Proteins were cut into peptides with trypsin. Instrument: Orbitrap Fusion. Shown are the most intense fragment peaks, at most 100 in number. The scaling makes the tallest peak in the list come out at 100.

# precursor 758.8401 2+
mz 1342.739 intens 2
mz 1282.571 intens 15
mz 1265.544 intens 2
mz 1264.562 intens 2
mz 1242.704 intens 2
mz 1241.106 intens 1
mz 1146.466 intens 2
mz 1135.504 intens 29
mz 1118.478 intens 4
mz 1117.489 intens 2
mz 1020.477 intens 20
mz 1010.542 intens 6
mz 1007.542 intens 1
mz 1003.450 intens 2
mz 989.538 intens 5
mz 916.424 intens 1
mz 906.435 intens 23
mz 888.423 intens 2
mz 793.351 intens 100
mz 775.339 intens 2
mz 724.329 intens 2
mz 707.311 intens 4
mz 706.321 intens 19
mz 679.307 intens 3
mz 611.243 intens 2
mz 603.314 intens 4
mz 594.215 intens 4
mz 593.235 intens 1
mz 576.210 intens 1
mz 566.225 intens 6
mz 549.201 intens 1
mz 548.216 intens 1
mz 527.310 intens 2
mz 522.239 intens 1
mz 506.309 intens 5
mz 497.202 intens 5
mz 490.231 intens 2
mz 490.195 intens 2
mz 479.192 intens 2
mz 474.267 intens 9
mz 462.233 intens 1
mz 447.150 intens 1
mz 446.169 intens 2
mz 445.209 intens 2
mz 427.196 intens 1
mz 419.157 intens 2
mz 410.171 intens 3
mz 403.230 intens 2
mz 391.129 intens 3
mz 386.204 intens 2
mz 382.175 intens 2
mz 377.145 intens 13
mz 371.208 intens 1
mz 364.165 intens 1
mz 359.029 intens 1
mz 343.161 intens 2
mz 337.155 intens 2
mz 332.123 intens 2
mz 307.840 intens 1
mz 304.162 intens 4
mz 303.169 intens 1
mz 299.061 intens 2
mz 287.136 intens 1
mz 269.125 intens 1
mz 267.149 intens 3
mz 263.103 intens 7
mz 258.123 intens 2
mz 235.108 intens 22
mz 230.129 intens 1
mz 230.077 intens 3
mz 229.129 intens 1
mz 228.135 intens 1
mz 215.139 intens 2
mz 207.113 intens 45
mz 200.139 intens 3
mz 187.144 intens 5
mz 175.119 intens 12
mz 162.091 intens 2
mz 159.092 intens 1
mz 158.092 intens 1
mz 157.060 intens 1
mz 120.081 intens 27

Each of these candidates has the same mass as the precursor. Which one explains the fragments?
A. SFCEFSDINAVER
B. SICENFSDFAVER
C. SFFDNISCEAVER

Candidate C: SFFDNISCEAVER.

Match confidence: 0.99
Annotated peaks: {"y1": 175.119, "y2": 304.162, "y3": 403.230, "y4": 474.267, "y5": 603.314, "y6": 706.321, "y7": 793.351, "y8": 906.435, "y9": 1020.477, "y10": 1135.504, "y11": 1282.571, "b2": 235.108, "b3": 382.175, "b4": 497.202, "b5": 611.243, "b6": 724.329, "y1-NH3": 158.092, "y2-NH3": 287.136, "y3-NH3": 386.204, "y7-H2O": 775.339, "y8-H2O": 888.423, "y8-NH3^2+": 445.209, "y9-NH3": 1003.450, "y10-H2O": 1117.489, "y10-NH3": 1118.478, "y11-H2O": 1264.562, "y11-NH3": 1265.544, "b3-H2O": 364.165, "b4-H2O": 479.192, "b5-H2O": 593.235, "b5-NH3": 594.215, "a2": 207.113, "NI-CO internal": 200.139, "NI internal": 228.135, "DN internal": 230.077, "FD internal": 263.103, "DNI internal": 343.161, "FDN internal": 377.145, "SCEA internal": 391.129, "FFD internal": 410.171, "FDNI internal": 490.231, "immonium F": 120.081}